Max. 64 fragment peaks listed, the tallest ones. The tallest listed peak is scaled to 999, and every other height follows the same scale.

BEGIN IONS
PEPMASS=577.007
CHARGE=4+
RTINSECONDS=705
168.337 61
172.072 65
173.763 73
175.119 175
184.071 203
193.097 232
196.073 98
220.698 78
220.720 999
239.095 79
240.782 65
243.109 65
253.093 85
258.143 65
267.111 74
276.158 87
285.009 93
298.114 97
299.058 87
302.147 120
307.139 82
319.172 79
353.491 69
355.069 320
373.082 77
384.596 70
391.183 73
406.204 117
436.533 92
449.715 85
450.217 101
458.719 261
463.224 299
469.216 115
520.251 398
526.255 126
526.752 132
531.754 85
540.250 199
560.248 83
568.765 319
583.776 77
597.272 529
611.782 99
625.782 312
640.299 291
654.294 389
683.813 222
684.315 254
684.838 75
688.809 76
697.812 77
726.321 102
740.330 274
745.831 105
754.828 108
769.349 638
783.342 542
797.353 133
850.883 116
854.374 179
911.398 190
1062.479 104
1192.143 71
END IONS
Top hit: GGGARGRSGGGYGSGCGGGGGSYGGSGR, 0.90
Mods: none
Calculated monoisotopic mass: 2303.9799 Da
Share of listed intensity explained: 19%
Cleavages seen: 8 of 27
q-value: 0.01
Observed mass: 2303.999 Da
Order taken from the database: R5-G17, G21-G25, S26-G27
Ion assignments: 175.119 [y1]; 319.172 [y3]; 740.330 [y8]; 797.353 [y9]; 854.374 [y10]; 911.398 [y11]; 172.072 [b3]; 243.109 [b4]; 697.812 [b17(2+)]; 726.321 [b18(2+)]; 754.828 [b19(2+)]; 783.342 [b20(2+)]; 302.147 [y3-NH3]

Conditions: The protease here was trypsin. MS instrument: Q Exactive HF | fragmentation: HCD.